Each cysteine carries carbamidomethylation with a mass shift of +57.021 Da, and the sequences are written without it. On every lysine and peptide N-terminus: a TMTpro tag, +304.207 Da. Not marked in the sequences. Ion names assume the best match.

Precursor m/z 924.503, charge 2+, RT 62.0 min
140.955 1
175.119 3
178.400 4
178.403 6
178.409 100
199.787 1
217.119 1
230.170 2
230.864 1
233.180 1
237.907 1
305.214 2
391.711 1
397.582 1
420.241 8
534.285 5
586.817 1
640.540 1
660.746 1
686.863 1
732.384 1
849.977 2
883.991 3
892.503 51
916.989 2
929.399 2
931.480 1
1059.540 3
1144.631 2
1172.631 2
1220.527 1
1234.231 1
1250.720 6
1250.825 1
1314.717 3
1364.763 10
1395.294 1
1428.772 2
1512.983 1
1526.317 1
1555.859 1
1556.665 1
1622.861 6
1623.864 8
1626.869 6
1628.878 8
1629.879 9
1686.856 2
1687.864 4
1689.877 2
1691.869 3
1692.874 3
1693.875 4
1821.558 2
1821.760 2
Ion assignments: 175.119 -> y1 +R; 1314.717 -> y11; 1428.772 -> y12 +N; 420.241 -> b1 +D; 534.285 -> b2 +N; 732.384 -> b4 +PT; 931.480 -> b6 +AQ; 1059.540 -> b7 +Q; 1172.631 -> b8 +I; 1250.720 -> y11-64; 1364.763 -> y12-64; 1144.631 -> a8; 892.503 -> p-64^2; 305.214 -> cleaved tag
Interpretation: DNPTAQQIM[+15.9949]QLLR - 0.90
Modified residues: oxidation on M9 | Molecular formula: C72[13C]7H135N21[15N]2O25S | Theoretical neutral mass: 1846.9896 Da | Matched intensity: 33% | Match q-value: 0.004 | Organism: Homo sapiens

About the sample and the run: This one is from Homo sapiens. Digestion enzyme: trypsin. Note that the data were acquired on Orbitrap Fusion Lumos with HCD fragmentation.